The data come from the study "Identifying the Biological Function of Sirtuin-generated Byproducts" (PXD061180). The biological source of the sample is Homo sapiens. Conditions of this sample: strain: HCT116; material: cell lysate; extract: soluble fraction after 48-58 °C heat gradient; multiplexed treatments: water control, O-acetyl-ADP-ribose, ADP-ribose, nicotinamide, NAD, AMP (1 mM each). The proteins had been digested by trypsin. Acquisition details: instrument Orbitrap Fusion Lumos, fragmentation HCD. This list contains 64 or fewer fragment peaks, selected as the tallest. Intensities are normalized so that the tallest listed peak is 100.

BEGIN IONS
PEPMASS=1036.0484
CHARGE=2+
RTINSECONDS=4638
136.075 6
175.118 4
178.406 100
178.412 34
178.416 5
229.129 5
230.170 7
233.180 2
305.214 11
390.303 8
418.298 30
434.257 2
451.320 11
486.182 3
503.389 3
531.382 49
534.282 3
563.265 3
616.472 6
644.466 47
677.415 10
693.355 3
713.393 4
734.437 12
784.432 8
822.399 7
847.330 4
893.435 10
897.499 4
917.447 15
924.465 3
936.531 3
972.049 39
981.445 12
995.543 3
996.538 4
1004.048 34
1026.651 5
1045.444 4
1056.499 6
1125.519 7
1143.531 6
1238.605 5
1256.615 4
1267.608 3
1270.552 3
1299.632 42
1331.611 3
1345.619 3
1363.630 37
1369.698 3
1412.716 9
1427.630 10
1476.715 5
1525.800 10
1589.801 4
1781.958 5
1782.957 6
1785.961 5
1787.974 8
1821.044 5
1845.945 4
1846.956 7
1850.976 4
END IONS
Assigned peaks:
175.12,y(1) +R
1045.44,y(8)
1427.63,y(12)
418.30,b(1) +[TMTpro]-L
531.38,b(2) +L
644.47,b(3) +I
1026.65,b(7)
981.45,y(8)-CH4SO
1363.63,y(12)-CH4SO
1476.72,y(13)-CH4SO
1589.80,y(14)-CH4SO
390.30,a(1)
503.39,a(2)
616.47,a(3)
1004.05,precursor-CH4SO++
136.08,immonium Y
305.21,whole tag
Proposed peptide: [TMTpro]-LLIPVADGM[Oxidation]NEM[Oxidation]YLR
Probability: 0.90
PTMs: a TMTpro tag on the N-terminus, oxidation on M9 and oxidation on M12
Monoisotopic mass: 2070.0814 Da
Cleavages seen: 5 of 14
Protein match: Fermitin family homolog 1 (FERMT1, Q9BQL6)
Position in protein: 440-454
Measured neutral mass: 2070.082 Da
Stretches of unproven order: P4-D7, G8-L14